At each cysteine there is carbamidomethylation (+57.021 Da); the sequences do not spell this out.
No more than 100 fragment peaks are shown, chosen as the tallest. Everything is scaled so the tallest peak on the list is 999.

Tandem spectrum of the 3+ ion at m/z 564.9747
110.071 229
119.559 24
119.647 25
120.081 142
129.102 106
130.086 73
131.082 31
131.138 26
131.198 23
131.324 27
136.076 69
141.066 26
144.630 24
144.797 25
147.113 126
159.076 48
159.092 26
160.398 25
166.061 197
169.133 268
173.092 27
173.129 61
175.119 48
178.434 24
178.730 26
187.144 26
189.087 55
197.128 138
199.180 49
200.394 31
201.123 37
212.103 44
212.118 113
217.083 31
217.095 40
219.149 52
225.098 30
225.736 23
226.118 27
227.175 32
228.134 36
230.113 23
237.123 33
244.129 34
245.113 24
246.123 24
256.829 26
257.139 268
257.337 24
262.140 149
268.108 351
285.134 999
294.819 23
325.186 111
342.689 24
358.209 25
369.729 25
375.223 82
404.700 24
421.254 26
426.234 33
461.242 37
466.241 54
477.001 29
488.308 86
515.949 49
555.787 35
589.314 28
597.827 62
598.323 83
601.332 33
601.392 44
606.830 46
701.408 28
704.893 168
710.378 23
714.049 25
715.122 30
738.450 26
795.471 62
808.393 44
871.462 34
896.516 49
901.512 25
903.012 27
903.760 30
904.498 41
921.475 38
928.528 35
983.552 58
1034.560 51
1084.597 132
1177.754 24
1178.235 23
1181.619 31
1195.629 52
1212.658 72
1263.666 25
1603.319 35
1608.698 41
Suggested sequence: FHPVQTSTGHIIIDK (99%)
Modified residues: none
Error: +1.6 ppm
Share of listed intensity explained: 63%
Bond coverage: 13 of 14
Neutral mass: 1691.902 Da
Residues the ladder does not order: P3-V4
Fragment assignments:
mz,ion
147.113,y1 +K
262.140,y2 +D
375.223,y3 +I
488.308,y4 +I
601.392,y5 +I
738.450,y6 +H
369.729,y6++
795.471,y7 +G
896.516,y8 +T
983.552,y9 +S
1084.597,y10 +T
1212.658,y11 +Q
606.830,y11++
704.893,y13++ +PV
515.949,y14+++ +H
285.134,b2 +FH
129.102,y1-H2O
130.086,y1-NH3
244.129,y2-H2O
245.113,y2-NH3
1195.629,y11-NH3
597.827,y11-H2O++
598.323,y11-NH3++
257.139,a2
131.082,int(TG-CO)
141.066,int(TG-H2O)
159.076,int(TG)
169.133,int(PV-CO)
189.087,int(TS)
197.128,int(PV)
199.180,int(II-CO)
212.103,int(QT-H2O)
227.175,int(II)
228.134,int(VQ)
230.113,int(QT)
325.186,int(PVQ)
421.254,int(GHII)
426.234,int(PVQT)
110.071,imm. H
120.081,imm. F

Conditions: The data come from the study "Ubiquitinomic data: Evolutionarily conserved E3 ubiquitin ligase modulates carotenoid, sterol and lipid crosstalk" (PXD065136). The biological material was derived from Phaffia rhodozyma. Experimental condition: strain: CBS 6938; genotype: wild type; material: cells; time: 12 h culture; extract: K-ε-GG ubiquitin remnant peptide enrichment. The enzyme used for digestion was trypsin. The fragmentation method was HCD, and the measurements were made on Q Exactive HF-X.